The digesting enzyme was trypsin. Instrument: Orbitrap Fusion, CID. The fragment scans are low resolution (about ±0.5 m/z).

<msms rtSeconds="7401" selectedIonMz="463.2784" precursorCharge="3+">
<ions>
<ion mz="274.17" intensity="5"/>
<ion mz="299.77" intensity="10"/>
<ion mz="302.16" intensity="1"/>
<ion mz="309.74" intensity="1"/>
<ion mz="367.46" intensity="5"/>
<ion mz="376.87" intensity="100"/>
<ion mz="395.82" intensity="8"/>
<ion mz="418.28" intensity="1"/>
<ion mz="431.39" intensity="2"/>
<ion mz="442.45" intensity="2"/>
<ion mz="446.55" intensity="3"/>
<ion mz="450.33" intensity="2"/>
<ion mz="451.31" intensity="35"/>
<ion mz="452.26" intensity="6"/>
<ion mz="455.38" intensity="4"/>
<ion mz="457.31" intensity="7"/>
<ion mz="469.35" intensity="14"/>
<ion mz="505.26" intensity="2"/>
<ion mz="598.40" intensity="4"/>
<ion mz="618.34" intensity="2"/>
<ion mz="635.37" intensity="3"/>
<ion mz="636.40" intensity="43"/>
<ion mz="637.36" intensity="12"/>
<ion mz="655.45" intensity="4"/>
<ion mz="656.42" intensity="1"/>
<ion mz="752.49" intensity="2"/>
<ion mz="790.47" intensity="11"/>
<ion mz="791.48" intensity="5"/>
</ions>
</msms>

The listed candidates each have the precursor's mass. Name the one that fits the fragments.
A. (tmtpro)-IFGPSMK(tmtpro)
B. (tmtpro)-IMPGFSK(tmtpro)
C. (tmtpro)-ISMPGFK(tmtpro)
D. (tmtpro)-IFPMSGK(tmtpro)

C, namely (tmtpro)-ISMPGFK(tmtpro). b and y ions matched in the spectrum: 2 for A, 2 for B, 11 for C and 2 for D.

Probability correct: 99%
Ions assigned: 299.77 = y2 2+, 367.46 = b4 2+, 376.87 = y4 2+, 395.82 = b5 2+, 418.28 = b1, 451.31 = y1, 452.26 = y1 isotope, 457.31 = parent-H2O 3+, 469.35 = b6 2+, 598.40 = y2, 618.34 = b3-H2O, 636.40 = b3, 637.36 = b3 isotope, 655.45 = y3, 656.42 = y3 isotope, 752.49 = y4, 790.47 = b5, 791.48 = b5 isotope